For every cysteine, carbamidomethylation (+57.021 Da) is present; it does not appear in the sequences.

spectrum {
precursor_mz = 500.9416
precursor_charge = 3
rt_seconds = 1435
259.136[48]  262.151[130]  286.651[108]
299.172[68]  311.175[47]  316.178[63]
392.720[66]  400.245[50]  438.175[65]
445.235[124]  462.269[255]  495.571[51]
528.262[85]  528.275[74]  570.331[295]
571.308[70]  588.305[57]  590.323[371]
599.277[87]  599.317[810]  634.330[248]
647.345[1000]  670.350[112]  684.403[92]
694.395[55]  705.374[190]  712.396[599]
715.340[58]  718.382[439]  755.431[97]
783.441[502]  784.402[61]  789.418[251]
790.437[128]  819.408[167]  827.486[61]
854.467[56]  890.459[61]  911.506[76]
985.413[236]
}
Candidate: ERLEAIAAGGATVSR
Confidence in the match: 0.99
Modified residues: none | Elemental formula: C62H109N21O22 | Calculated mass: 1499.8056 Da | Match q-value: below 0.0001 | Source protein: Nicotinate-nucleotide--dimethylbenzimidazole phosphoribosyltransferase (CCNA_01367, A0A0H3C745)
Explained peaks: 262.151 y2+; 445.235 y4-NH3+; 462.269 y4+; 528.275 b4+; 590.323 y6+; 599.317 b5+; 647.345 y7+; 684.403 a6+; 694.395 b6-H2O+; 712.396 b6+; 718.382 y8+; 783.441 b7+; 789.418 y9+; 854.467 b8+

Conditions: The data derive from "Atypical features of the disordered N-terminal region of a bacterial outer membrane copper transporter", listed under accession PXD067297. organism=Caulobacter vibrioides NA1000. The sample: strain: NA1000; medium: PYE. Proteins were cut into peptides with trypsin. The instrument used was timsTOF Pro.